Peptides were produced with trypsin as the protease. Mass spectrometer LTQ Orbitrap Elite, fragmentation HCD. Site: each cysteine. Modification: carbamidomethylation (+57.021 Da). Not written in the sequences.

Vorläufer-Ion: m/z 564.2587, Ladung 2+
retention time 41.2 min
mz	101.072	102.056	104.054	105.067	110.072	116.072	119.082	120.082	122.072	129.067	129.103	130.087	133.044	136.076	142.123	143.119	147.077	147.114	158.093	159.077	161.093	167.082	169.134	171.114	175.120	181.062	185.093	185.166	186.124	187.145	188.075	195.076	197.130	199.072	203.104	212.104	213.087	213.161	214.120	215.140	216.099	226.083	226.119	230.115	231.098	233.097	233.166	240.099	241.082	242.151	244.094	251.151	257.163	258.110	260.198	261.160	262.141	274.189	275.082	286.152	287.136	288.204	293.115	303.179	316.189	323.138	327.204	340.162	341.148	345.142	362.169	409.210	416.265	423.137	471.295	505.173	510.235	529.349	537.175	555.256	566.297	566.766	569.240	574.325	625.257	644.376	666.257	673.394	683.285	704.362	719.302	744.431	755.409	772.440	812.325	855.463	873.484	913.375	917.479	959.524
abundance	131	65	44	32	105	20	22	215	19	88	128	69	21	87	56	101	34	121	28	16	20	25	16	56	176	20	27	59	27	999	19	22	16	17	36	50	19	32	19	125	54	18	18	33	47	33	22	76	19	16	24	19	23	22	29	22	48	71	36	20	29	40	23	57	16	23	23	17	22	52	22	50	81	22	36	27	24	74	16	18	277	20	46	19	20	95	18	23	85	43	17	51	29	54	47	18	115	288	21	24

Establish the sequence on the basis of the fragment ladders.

The precursor at m/z 564.2587 with charge 2+ has a neutral mass of 1126.503 Da.

y series read C-terminus first; origin at water plus a proton (19.018):
y1 147.114: +128.096 = K
y2 262.141: +115.027 = D
y3 409.210: +147.069 = F
y4 569.240: +160.030 = C(+57.02)
y5 683.285: +114.045 = N
y6 812.325: +129.040 = E
y7 913.375: +101.050 = T
Mass difference, last y ion to MH+: 214.14 = a gap that could be L/I + T

Beginning at a proton (1.007), read the b ions from the N-terminus:
b2 215.140: +214.133 = a gap that could be L/I + T
b3 316.189: +101.049 = T
b ion 719.302: +403.113 = residues not identified by this step
From the end of the b ladder to the whole peptide (MH+, less water): 390.20 = residues not identified by this step

Putting the steps together: <214.133>TENCFDK. This is not a full sequence.

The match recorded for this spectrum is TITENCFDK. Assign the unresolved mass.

TI weighs 214.132, for the gap of 214.133.
Calculated mass 1126.496 Da; observed 1126.503 Da.

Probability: 99%
Fragment ions: 187.145 = a2; 913.375 = y7; 120.082 = imm. F; 129.103 = y1-H2O; 215.140 = b2; 147.114 = y1; 683.285 = y5; 130.087 = y1-NH3; 102.056 = imm. E; 345.142 = internal TEN; 409.210 = y3; 262.141 = y2; 812.325 = y6; 569.240 = y4; 505.173 = internal TENC; 423.137 = internal CFD; 133.044 = imm. C(cam); 666.257 = y5-NH3; 555.256 = parent-H2O²⁺; 719.302 = b6; 316.189 = b3; 537.175 = internal NCFD; 197.130 = b2-H2O